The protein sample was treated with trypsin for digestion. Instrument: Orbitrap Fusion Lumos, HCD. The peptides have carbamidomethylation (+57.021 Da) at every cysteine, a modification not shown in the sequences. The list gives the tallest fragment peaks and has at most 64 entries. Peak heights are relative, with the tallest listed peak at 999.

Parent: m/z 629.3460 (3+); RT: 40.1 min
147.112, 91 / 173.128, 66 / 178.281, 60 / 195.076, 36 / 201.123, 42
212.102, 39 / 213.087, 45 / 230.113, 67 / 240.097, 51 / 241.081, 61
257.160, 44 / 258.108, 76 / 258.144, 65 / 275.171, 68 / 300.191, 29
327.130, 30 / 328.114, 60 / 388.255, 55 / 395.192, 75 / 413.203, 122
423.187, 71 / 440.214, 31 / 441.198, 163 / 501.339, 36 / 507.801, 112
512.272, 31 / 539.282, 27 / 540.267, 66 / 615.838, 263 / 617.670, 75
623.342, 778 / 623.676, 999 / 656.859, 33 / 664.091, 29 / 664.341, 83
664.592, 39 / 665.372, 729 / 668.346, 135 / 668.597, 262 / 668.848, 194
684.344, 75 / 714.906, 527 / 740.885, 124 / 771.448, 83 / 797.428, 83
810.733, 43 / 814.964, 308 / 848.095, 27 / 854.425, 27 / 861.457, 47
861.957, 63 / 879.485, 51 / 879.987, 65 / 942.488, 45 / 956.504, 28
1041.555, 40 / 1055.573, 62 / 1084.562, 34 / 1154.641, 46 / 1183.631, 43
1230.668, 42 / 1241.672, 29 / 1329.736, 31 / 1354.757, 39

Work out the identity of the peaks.
147.112: y_1; 275.171: y_2; 388.255: y_3; 501.339: y_4; 507.801: y_8++; 1230.668: y_10; 615.838: y_10++; 1329.736: y_11; 665.372: y_11++; 714.906: y_12++; 771.448: y_13++; 814.964: y_14++; 879.485: y_15++; 258.108: b_2; 257.160: y_2-H2O; 258.144: y_2-NH3; 656.859: y_11-NH3++; 240.097: b_2-H2O; 241.081: b_2-NH3; 327.130: b_3-H2O; 328.114: b_3-NH3; 440.214: b_4-H2O; 441.198: b_4-NH3; 539.282: b_5-H2O; 540.267: b_5-NH3; 854.425: b_8-H2O; 684.344: b_12-H2O++; 740.885: b_13-H2O++; 797.428: b_14-H2O++; 861.457: b_15-H2O++; 230.113: a_2; 623.342: parent-H2O+++; 623.676: parent-NH3+++; 173.128: internal SL-CO; 201.123: internal SL; 300.191: internal SLV; 861.957: b_15-H2O++ iso1; 879.987: y_15++ iso1

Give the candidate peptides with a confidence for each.
QESLVVSEVREEILQK, 99%